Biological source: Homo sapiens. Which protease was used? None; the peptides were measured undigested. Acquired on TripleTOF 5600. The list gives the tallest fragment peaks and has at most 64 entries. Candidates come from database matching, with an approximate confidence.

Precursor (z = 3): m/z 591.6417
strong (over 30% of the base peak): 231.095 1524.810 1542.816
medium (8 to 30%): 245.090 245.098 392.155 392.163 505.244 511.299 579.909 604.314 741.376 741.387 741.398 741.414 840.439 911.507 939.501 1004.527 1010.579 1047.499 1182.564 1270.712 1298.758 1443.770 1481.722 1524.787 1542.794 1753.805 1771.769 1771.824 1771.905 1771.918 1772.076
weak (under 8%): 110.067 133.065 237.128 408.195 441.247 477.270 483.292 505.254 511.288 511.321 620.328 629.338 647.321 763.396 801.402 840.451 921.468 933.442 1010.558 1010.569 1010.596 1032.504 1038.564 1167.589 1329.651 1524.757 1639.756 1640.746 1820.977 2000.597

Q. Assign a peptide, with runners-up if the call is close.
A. PM(ox)FIVNTNVPRASVPD [99%]

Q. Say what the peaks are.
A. y2 231.10, y7 741.39, y8 840.45, b2 245.10, b3 392.16, b4 505.24, b5 604.31, b8 933.44, b9 1032.50, b13 1443.77, b14 1542.82, b4-CH4SO 441.25, b7-H2O 801.40, b14-H2O 1524.81, b14-NH3²⁺ 763.40, a9 1004.53, int. M(ox)FI 408.20, int. PRASV 511.30

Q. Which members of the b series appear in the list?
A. b2, b3, b4, b5, b8, b9, b13 and b14.